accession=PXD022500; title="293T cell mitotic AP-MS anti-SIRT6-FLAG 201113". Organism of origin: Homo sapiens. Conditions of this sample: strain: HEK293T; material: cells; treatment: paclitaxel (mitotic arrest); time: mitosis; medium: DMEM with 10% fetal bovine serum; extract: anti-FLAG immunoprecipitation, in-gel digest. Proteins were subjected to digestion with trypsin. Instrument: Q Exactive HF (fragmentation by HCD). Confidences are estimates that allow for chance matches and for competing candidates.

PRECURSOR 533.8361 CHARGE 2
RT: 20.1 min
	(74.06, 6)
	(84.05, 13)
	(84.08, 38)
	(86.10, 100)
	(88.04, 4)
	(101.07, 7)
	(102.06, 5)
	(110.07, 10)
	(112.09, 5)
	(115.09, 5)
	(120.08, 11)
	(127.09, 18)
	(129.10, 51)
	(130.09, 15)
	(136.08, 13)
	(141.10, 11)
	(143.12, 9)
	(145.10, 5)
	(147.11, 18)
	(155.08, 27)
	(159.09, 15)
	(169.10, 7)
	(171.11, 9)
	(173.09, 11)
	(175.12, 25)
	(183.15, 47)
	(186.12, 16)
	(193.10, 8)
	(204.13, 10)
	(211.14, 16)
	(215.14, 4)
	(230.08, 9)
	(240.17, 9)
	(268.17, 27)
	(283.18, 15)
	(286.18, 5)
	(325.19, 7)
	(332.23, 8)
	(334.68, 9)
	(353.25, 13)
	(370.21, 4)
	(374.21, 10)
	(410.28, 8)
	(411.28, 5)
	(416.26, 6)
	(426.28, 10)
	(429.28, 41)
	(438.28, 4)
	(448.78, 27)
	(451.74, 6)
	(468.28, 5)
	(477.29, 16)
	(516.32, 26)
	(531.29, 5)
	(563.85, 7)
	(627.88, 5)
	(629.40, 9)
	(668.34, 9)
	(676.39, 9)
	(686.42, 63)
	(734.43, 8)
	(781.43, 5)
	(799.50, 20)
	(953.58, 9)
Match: IGPLGLSPK[+57.0215]K, moderate, 75% / none of these, very low, 25%
Measured neutral mass: 1065.658 Da
Identified fragments: {"Imm-L/I": 86.10, "y6": 686.42, "y1-H2O": 129.10, "int PL-CO": 183.15, "y3": 429.28, "Imm-K-NH3": 84.08, "int GP": 155.08, "y8++": 448.78, "b3": 268.17, "y4": 516.32, "y7": 799.50, "int GP-CO": 127.09, "y1": 147.11, "y9++": 477.29, "int PL": 211.14, "int PK[+57.0215]": 283.18, "y1-NH3": 130.09, "y5": 629.40, "a2": 143.12, "y9": 953.58, "a3": 240.17, "b2": 171.11, "y2": 332.23, "int GPLG": 325.19, "int PLGLS": 468.28, "int SPK[+57.0215]": 370.21}